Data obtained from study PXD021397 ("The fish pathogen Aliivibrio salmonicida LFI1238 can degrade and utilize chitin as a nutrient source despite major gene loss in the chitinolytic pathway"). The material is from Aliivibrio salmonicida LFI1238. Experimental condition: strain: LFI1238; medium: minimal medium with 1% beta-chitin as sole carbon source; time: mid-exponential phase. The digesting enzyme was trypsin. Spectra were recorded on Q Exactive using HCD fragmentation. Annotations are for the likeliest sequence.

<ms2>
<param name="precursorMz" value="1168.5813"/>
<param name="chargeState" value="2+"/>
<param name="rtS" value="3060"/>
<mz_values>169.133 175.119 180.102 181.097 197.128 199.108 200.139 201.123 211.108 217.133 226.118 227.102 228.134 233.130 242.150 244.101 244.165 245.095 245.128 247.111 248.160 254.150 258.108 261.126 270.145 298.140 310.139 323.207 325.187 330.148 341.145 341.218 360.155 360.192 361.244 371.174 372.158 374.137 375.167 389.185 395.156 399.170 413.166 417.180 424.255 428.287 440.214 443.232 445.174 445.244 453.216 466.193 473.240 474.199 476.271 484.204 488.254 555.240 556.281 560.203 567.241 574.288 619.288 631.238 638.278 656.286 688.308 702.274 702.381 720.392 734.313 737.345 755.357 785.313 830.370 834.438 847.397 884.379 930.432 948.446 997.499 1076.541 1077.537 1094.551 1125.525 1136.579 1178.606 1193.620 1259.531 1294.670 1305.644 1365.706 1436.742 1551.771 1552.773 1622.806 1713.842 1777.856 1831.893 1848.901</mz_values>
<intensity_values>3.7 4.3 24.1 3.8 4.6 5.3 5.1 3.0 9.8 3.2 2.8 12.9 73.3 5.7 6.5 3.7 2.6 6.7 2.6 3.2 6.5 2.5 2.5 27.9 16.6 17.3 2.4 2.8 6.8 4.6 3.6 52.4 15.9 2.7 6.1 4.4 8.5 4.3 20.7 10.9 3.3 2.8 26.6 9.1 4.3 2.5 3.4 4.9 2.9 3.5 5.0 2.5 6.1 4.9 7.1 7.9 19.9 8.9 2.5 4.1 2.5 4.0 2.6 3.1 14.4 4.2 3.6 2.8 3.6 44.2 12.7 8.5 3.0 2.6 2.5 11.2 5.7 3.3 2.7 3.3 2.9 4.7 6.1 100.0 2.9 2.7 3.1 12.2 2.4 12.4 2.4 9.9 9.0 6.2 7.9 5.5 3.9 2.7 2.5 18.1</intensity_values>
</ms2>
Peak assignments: 169.133 internal VP-28, 197.128 internal VP, 199.108 internal PE-28, 200.139 a2, 201.123 internal TV, 211.108 b2-17, 217.133 internal PF-28, 227.102 internal PE, 228.134 b2, 233.130 internal IM[+15.9949]-28, 242.150 internal QI, 245.095 internal M[+15.9949]P, 245.128 internal PF, 248.160 y2, 258.108 internal ADA, 261.126 internal IM[+15.9949], 298.140 internal PEA, 323.207 b3-18, 341.218 b3, 360.155 internal PFD, 360.192 internal VPY, 361.244 y3, 374.137 internal M[+15.9949]PE, 375.167 internal PYN, 389.185 internal QIM[+15.9949], 413.166 internal PEAD, 424.255 b4-64, 445.174 internal M[+15.9949]PEA, 473.240 internal PFDL, 474.199 internal NPFD, 476.271 y4, 484.204 internal PEADA, 488.254 b4, 555.240 internal PEADAA, 574.288 internal PFDLT, 619.288 internal PYNPF, 702.381 y6-18, 720.392 y6, 734.313 internal PYNPFD, 834.438 y7, 997.499 y8, 1076.541 y9-18, 1077.537 y9-18 M+1, 1094.551 y9, 1125.525 b11-18, 1136.579 precursor-64^2, 1178.606 b12-64, 1193.620 y10, 1294.670 y11, 1365.706 y12, 1436.742 y13, 1551.771 y14, 1552.773 b15-64, 1622.806 y15, 1848.901 y17
Peptide: VQIM[+15.9949]PEADAATVPYNPFDLTK (confidence 0.99)
Elemental formula: C105H162N24O34S | Monoisotopic mass: 2335.1406 Da | Backbone bonds with an ion: 16 of 20 | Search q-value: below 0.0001 | Taxon: Aliivibrio salmonicida | Observed mass: 2335.148 Da | Order not shown by the fragments: V1-Q2, P5-E6, P16-F17, T20-K21